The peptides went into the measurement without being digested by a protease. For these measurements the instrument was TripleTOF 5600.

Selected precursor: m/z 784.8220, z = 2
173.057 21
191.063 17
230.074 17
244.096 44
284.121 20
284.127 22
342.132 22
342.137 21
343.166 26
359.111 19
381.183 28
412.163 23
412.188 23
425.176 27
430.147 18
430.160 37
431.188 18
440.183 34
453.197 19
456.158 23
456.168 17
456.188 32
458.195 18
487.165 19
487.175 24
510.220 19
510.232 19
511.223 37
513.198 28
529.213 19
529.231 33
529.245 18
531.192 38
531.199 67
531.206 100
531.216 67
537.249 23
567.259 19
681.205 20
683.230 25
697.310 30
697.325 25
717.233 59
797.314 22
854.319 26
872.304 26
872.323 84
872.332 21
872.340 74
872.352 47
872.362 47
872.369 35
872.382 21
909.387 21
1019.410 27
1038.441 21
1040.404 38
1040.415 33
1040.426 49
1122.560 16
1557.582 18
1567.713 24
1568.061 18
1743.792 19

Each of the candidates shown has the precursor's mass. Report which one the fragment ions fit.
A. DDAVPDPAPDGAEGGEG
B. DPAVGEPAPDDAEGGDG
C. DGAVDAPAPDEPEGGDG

Choice C (DGAVDAPAPDEPEGGDG). Tally of matched b and y ions: 0 for A, 2 for B and 12 for C.

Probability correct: 0.99
Peak identities:
173.057: b2
191.063: y2
230.074: y3-H2O
244.096: b3
284.127: int DAP
342.132: int PDE
343.166: b4
381.183: int PAPD
440.183: b5-H2O
456.168: int PEGGD
458.195: b5
510.220: int PAPDE
511.223: b6-H2O
513.198: y6-H2O
529.231: b6
531.206: y6
697.310: b8
854.319: y9-H2O
872.323: y9
909.387: b10
1038.441: b11
1040.415: y11